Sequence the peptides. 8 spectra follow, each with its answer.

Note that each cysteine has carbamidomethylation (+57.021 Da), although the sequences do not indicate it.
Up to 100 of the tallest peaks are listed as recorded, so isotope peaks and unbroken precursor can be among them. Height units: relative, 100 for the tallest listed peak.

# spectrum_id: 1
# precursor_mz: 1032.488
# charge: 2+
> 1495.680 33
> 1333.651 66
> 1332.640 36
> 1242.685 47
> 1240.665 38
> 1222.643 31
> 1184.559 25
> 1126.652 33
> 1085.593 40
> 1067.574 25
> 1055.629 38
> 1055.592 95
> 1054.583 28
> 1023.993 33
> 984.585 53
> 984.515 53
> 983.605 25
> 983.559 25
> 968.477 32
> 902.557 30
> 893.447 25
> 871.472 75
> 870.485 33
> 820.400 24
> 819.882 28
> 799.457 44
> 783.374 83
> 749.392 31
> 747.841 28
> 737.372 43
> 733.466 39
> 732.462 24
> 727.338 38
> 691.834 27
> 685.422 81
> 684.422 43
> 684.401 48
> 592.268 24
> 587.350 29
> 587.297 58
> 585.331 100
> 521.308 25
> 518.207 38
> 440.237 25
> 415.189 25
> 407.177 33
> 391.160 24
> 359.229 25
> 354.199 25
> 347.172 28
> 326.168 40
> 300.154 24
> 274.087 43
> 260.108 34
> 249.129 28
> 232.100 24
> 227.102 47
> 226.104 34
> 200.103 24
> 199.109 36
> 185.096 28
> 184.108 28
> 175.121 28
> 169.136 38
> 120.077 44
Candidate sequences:
* QMFEPVSCTFTYLLGDR (prob. 0.90)
Intensity explained: 16%
Bonds covered: 8 of 16
Neutral mass: 2062.961 Da
Annotated peaks:
- 175.121: y1
- 260.108: b2
- 347.172: y3
- 407.177: b3
- 518.207: b4-H2O
- 820.400: y14-H2O^2+
- 968.477: y16^2+
- 984.515: y8
- 1023.993: p-NH3^2+
- 1067.574: y9-H2O
- 1085.593: y9
- 1332.640: y11

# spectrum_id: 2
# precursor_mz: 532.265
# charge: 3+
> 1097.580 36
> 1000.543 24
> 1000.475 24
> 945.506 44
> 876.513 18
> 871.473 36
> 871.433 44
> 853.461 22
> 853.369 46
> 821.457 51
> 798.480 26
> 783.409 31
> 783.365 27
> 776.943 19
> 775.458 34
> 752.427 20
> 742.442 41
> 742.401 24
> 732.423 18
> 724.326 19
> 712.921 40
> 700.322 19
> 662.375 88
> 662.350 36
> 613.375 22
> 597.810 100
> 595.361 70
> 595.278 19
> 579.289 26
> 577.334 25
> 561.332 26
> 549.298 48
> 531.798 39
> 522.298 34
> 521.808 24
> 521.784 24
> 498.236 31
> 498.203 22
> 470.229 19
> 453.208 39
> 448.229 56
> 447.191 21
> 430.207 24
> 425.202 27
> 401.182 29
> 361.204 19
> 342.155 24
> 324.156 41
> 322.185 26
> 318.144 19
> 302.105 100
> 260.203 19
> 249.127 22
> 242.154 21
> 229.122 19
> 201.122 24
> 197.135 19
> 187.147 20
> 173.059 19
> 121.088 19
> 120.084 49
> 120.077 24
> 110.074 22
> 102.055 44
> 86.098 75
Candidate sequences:
* DGEVPPEEFSTFIK (prob. 0.90)
Intensity explained: 33%
Bonds covered: 9 of 13
Neutral mass: 1593.773 Da
Annotated peaks:
- 86.098: L/I immonium
- 102.055: E immonium
- 120.084: F immonium
- 173.059: b2
- 260.203: y2
- 302.105: b3
- 577.334: y5-H2O
- 595.278: b6
- 595.361: y5
- 597.810: y10^2+
- 724.326: b7
- 742.401: y6
- 853.369: b8
- 853.461: y7-H2O
- 871.473: y7
- 1097.580: y9

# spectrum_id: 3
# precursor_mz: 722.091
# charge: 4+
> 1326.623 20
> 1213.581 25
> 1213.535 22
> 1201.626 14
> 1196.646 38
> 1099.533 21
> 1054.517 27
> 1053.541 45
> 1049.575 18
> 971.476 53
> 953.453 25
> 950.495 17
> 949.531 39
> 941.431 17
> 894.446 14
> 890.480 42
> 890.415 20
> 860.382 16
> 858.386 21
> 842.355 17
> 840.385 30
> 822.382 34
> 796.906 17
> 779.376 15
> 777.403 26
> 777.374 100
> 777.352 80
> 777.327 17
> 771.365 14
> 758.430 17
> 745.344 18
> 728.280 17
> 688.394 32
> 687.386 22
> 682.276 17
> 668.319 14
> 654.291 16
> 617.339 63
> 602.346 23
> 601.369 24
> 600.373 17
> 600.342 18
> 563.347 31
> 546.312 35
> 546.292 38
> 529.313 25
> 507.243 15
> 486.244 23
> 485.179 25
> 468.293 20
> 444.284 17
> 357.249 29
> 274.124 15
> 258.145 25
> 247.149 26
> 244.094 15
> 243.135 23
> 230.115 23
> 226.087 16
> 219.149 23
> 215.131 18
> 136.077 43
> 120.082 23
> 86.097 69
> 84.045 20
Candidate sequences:
* LENEGDSLLQTQACLCYICAGNVEK (prob. 0.90)
Intensity explained: 29%
Bonds covered: 8 of 24
Neutral mass: 2884.335 Da
Annotated peaks:
- 84.045: E-H2O immonium
- 86.097: L/I immonium
- 136.077: Y immonium
- 243.135: b2
- 258.145: y2-H2O
- 546.292: y5
- 728.280: b7-NH3
- 777.352: y7
- 840.385: b8-H2O
- 858.386: b8
- 953.453: b9-H2O
- 971.476: b9
- 1099.533: b10
- 1213.535: y10
- 1326.623: y11

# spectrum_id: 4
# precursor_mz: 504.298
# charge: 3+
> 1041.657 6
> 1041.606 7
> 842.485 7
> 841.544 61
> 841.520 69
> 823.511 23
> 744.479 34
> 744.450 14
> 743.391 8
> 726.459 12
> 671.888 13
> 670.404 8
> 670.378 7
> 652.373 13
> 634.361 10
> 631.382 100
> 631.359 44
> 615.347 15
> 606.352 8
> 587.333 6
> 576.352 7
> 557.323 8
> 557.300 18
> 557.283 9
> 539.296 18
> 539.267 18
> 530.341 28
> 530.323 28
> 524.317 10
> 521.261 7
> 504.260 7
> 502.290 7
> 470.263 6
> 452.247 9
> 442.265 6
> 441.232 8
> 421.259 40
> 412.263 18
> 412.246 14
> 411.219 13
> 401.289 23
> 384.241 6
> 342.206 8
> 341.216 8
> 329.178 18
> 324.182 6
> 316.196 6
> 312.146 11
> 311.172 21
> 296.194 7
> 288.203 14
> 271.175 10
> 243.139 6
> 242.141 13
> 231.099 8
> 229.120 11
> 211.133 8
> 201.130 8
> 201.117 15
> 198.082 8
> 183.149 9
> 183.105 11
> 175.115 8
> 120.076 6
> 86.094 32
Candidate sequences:
* EVLQSLPLTEIIR (prob. 0.99)
Intensity explained: 47%
Bonds covered: 10 of 12
Neutral mass: 1509.872 Da
Annotated peaks:
- 86.094: L/I immonium
- 229.120: b2
- 231.099: internal TE
- 271.175: y2-NH3
- 288.203: y2
- 316.196: y5^2+
- 342.206: b3
- 401.289: y3
- 412.263: y7-H2O^2+
- 421.259: y7^2+
- 442.265: a4
- 452.247: b4-H2O
- 470.263: b4
- 530.323: y4
- 557.300: b5
- 576.352: y10-H2O^2+
- 631.382: y5
- 652.373: b6-H2O
- 670.378: b6
- 726.459: y6-H2O
- 744.450: y6
- 823.511: y7-H2O
- 841.520: y7

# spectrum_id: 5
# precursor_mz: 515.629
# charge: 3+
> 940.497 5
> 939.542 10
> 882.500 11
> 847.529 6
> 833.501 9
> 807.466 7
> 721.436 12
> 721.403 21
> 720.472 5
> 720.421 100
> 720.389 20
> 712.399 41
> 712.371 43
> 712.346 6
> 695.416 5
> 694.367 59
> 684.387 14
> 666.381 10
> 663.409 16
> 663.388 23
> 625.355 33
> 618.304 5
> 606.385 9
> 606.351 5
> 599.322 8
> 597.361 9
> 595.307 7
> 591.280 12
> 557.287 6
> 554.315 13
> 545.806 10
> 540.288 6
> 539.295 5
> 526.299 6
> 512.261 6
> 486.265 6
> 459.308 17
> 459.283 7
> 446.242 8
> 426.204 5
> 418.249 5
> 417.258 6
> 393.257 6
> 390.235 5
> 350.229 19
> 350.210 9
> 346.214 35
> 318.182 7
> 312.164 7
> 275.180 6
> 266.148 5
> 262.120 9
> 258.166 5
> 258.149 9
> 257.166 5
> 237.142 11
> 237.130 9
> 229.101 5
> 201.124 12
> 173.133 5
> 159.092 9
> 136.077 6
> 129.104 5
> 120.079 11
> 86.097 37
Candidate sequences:
* VHLFGASLGGFLAQK (prob. 0.99)
Intensity explained: 56%
Bonds covered: 10 of 14
Neutral mass: 1543.865 Da
Annotated peaks:
- 86.097: L/I immonium
- 120.079: F immonium
- 129.104: y1-H2O
- 237.130: b2
- 257.166: y2-H2O
- 258.149: y2-NH3
- 262.120: internal GGF
- 275.180: y2
- 346.214: y3
- 350.229: b3
- 417.258: y8^2+
- 554.315: b5
- 597.361: a6
- 606.351: y5
- 625.355: b6
- 663.388: y6
- 684.387: a7
- 694.367: b7-H2O
- 712.371: b7
- 720.421: y7
- 807.466: b8-H2O
- 833.501: y8
- 882.500: b9

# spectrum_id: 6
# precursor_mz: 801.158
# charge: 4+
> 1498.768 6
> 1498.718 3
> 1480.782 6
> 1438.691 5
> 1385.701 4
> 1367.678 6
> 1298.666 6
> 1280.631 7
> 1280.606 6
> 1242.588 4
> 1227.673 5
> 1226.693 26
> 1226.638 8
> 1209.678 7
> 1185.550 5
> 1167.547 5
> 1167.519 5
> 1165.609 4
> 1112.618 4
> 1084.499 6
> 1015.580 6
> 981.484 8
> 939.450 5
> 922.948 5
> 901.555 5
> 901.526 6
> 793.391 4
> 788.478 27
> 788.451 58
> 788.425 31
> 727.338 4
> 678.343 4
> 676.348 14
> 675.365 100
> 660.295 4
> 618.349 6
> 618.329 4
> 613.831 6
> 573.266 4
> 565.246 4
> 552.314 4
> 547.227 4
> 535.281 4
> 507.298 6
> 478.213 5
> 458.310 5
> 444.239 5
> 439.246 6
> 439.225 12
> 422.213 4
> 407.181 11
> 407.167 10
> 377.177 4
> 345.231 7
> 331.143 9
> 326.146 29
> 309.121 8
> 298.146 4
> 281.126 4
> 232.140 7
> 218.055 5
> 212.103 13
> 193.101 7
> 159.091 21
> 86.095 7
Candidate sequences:
* GYWASLDASTQTTHELTIPNNLIGCIIGR (prob. 0.90)
Intensity explained: 55%
Bonds covered: 13 of 28
Neutral mass: 3200.603 Da
Annotated peaks:
- 86.095: L/I immonium
- 159.091: W immonium
- 193.101: a2
- 212.103: internal PN
- 232.140: y2
- 326.146: internal PNN
- 331.143: internal IGC
- 345.231: y3
- 407.167: b3
- 458.310: y4
- 478.213: b4
- 547.227: b5-H2O
- 552.314: internal PNNLI
- 565.246: b5
- 613.831: y11^2+
- 618.349: y5
- 675.365: y6
- 678.343: b6
- 788.451: y7
- 901.526: y8
- 922.948: b17-H2O^2+
- 1015.580: y9
- 1112.618: y10-NH3
- 1226.693: y11

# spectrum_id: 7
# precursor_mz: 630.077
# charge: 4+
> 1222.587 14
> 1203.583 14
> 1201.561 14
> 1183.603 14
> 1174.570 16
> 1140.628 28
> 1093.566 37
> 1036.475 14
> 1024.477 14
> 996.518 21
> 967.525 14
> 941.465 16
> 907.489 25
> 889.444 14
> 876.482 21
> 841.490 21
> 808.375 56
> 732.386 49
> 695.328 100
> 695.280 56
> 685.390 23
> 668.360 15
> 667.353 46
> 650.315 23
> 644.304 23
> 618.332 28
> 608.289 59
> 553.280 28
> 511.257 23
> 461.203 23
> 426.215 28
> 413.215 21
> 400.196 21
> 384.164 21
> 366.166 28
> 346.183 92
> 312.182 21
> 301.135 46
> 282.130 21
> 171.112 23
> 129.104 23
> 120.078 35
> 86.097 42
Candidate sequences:
* AVWNVLGNLSEIQGEVLSFDGNR (prob. 0.90)
Intensity explained: 30%
Bonds covered: 7 of 22
Neutral mass: 2516.279 Da
Annotated peaks:
- 86.097: L/I immonium
- 120.078: F immonium
- 171.112: b2
- 346.183: y3
- 400.196: internal VWN
- 461.203: y4
- 553.280: b5-NH3
- 608.289: y5
- 889.444: y16^2+
- 967.525: b9
- 1183.603: b11
- 1203.583: y11-H2O

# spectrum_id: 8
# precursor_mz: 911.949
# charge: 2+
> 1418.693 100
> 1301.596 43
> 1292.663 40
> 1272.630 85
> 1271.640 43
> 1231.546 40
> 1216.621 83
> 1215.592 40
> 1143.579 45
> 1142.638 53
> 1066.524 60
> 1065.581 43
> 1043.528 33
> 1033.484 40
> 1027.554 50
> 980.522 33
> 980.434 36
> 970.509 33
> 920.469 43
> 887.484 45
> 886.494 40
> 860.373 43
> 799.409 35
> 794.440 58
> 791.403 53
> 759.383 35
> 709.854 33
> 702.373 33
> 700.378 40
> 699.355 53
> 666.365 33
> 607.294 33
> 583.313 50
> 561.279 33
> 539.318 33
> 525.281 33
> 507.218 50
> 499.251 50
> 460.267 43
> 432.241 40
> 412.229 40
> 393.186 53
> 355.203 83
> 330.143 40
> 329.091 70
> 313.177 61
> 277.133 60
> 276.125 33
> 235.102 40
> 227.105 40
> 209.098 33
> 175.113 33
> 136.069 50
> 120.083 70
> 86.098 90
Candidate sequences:
* ECGALGGLFQAIVNDMK (prob. 0.90)
Intensity explained: 16%
Bonds covered: 4 of 16
Neutral mass: 1821.883 Da
Annotated peaks:
- 86.098: L/I immonium
- 120.083: F immonium
- 329.091: b3-H2O
- 393.186: y3
- 507.218: y4
- 1033.484: b10
- 1292.663: y12

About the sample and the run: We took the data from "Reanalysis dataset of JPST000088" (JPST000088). The sample under study is from Homo sapiens. Raw data were re-searched with three search engines and a combined score under target-decoy FDR control. Runs are repeated analyses of the same fibroblast line, with no experimental groups. Cleavage enzyme: trypsin. Data acquired on TripleTOF 5600.